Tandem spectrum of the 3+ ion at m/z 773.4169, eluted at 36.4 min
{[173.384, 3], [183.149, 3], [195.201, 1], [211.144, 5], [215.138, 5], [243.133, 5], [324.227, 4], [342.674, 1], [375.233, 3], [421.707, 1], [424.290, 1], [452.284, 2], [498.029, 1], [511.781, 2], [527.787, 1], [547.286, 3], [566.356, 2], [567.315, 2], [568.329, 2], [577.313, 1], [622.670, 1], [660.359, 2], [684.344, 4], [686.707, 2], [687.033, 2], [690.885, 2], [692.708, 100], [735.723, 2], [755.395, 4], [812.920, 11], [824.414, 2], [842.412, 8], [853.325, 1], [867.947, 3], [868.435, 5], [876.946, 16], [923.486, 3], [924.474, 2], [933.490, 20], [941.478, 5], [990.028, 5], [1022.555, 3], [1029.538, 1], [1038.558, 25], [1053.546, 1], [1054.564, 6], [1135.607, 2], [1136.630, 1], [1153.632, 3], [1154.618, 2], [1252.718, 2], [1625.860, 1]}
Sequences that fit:
  IEPLLQDEQVVLVSAHGN[Deamidated]SLR (confidence 95%)
PTMs: deamidation on N18 | Theoretical neutral mass: 2317.2278 Da | Precursor mass error: +0.5 ppm | Intensity explained: 91% | Bonds covered: 16 of 20 | From protein: 2,3-bisphosphoglycerate-dependent phosphoglycerate mutase (gpmA, A0A0D8FVC7) | Neutral mass: 2317.229 Da
Explained peaks: 692.708 [y19(3+)]; 1038.558 [y19(2+)]; 933.490 [y17(2+)]; 876.946 [y16(2+)]; 812.920 [y15(2+)]; 842.412 [y8]; 1054.564 [y10]; 243.133 [b2]; 990.028 [y18(2+)]; 941.478 [y9]; 211.144 [internal PL]; 868.435 [y16-NH3(2+)]; 215.138 [a2]; 755.395 [y14(2+)]; 324.227 [internal PLL]; 684.344 [y6]; 1153.632 [y11]; 183.149 [internal PL-CO]; 547.286 [y5]; 867.947 [y16-H2O(2+)]; 375.233 [y3]; 690.885 [y13(2+)]; 566.356 [b5]; 1135.607 [y11-H2O]; 567.315 [internal PLLQD]; 924.474 [y17-H2O(2+)]; 1252.718 [y12]; 824.414 [y8-H2O]; 452.284 [internal PLLQ]; 735.723 [y20(3+)]; 660.359 [y18(3+)]; 342.674 [y6(2+)]; 527.787 [y10(2+)]; 577.313 [y11(2+)]; 1029.538 [y19-H2O(2+)]; 421.707 [y8(2+)]

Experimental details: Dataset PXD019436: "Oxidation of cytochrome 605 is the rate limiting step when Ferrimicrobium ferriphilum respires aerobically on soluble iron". The origin of the sample is Ferrimicrobium acidiphilum DSM 19497. Conditions of this sample: strain: DSM 19497; material: cells. Protease used: trypsin. The instrument was Orbitrap Fusion, and the fragmentation method was HCD.